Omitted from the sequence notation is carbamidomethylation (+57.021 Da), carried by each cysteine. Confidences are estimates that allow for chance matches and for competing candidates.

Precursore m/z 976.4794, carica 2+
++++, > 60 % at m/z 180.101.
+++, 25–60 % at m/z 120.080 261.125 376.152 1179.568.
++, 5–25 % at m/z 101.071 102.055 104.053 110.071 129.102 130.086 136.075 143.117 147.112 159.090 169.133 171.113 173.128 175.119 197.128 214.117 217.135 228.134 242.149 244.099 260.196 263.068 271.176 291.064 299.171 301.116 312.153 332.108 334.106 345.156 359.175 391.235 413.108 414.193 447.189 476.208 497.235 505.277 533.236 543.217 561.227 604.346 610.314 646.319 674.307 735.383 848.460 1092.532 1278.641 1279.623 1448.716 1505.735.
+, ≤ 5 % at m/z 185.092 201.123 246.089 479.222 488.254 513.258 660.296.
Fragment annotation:
147.112  y(1)
260.196  y(2)
391.235  y(3)
505.277  y(4)
604.346  y(5)
735.383  y(6)
848.460  y(7)
1092.532  y(9)
1179.568  y(10)
1278.641  y(11)
261.125  b(2)
376.152  b(3)
447.189  b(4)
561.227  b(6)
129.102  y(1)-H2O
130.086  y(1)-NH3
488.254  y(4)-NH3
197.128  b(2)-CH4SO
312.153  b(3)-CH4SO
497.235  b(6)-CH4SO
543.217  b(6)-H2O
610.314  b(7)-CH4SO
533.236  a(6)
228.134  int GGL
299.171  int AGGL
332.108  int SDE
334.106  int M(ox)DA
345.156  int MVN
359.175  int NMI
102.055  Imm-E
104.053  Imm-M
Suggested sequence: IM(ox)DAGGLVSDEIMVNMIK (confidence 99%)
Precursor mass error: -1.1 ppm; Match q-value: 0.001; Order not shown by the fragments: I1-M2, D10-E11

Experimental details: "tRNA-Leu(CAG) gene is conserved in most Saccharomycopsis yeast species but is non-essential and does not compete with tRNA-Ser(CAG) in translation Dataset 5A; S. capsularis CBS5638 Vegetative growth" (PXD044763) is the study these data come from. Taxonomy: Saccharomycopsis capsularis. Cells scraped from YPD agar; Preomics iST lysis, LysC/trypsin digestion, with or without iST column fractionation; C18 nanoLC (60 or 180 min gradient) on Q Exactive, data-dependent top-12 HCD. Proteolysis was carried out with trypsin. For these measurements the instrument was Q Exactive. Fragment peaks have been charge-reduced to 1+ wherever their charge could be determined.